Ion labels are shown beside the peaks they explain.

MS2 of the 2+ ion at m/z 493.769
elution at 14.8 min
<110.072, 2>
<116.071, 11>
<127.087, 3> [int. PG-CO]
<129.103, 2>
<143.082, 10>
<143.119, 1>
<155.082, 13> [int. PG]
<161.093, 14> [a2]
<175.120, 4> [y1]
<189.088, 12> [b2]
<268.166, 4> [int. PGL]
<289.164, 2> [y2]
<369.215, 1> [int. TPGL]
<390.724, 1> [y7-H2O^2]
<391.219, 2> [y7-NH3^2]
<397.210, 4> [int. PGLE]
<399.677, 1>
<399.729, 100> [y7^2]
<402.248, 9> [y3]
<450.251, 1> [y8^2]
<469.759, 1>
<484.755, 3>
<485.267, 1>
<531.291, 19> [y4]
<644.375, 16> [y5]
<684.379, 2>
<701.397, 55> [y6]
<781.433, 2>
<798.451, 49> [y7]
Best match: STPGLELNR
Match confidence: 0.99
Calculated mass: 985.5193 Da
Share of listed intensity explained: 89%
Protein match: Ferredoxin-NADP+ reductase (DEACI_2509, A0A8S0VXP4)
Location: 403-411
Taxon: Acididesulfobacillus acetoxydans
Precursor neutral mass: 985.523 Da
Order not shown by the fragments: none

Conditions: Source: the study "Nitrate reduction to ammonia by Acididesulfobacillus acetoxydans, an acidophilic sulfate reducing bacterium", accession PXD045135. Organism of origin: Acididesulfobacillus acetoxydans. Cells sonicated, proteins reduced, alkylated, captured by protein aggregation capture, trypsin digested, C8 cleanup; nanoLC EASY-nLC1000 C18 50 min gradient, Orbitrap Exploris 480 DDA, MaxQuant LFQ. Conditions of this sample: strain: DSM 29876; material: cells; medium: anoxic basal medium with glycerol and yeast extract; time: mid-exponential phase; treatment: sulfate as electron acceptor (20 mM sulfate). The enzyme used for digestion was trypsin. The spectra come from Orbitrap Exploris 480, and fragmentation was by HCD.